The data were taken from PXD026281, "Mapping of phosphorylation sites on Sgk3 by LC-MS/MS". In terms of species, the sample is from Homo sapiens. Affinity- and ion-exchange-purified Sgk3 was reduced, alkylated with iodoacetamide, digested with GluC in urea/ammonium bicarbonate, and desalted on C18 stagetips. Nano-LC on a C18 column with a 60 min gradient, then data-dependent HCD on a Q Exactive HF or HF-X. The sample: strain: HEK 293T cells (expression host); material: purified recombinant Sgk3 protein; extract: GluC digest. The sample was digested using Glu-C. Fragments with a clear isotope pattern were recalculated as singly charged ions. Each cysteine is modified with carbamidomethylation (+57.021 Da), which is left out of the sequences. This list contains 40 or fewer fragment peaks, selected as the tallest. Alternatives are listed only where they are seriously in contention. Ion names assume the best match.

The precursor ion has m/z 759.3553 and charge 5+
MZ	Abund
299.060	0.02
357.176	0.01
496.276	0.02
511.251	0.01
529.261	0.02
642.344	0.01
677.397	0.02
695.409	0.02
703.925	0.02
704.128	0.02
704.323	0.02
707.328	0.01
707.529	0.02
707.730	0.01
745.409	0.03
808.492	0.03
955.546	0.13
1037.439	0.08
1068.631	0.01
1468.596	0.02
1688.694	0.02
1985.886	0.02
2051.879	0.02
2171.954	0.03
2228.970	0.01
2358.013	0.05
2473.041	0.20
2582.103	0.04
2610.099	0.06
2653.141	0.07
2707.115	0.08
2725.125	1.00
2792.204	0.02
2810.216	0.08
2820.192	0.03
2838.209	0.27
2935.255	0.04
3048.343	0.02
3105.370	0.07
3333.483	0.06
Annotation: 745.409 y7, 955.546 y9 +PI, 1068.631 y10 +I, 1037.439 b9, 1468.596 b12 +CRD, 1985.886 b17, 2171.954 b19 +GE, 2228.970 b20 +G, 2358.013 b21 +E, 2473.041 b22 +D, 2610.099 b23 +H, 2725.125 b24 +D, 2838.209 b25 +I, 2935.255 b26 +P, 3048.343 b27 +I, 3105.370 b28 +G, 3333.483 b30 +ID, 2707.115 b24-H2O, 2820.192 b25-H2O, 2582.103 a23, 2810.216 a25, 496.276 internal PIGID
Putative IDs:
- GRCGGRMFDCRDVAFTVGEGEDHDIPIGIDKALE (0.90)
Modified residues: only the fixed ones
Monoisotopic mass: 3791.7454 Da
Precursor mass error: -1.4 ppm
Share of listed intensity explained: 87%
Bonds covered: 14 of 33
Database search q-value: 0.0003
Protein match: Peptidyl-prolyl cis-trans isomerase FKBP5 (FKBP5, Q13451)
Residues: 174-207
Taxon: Homo sapiens
Precursor neutral mass: 3791.740 Da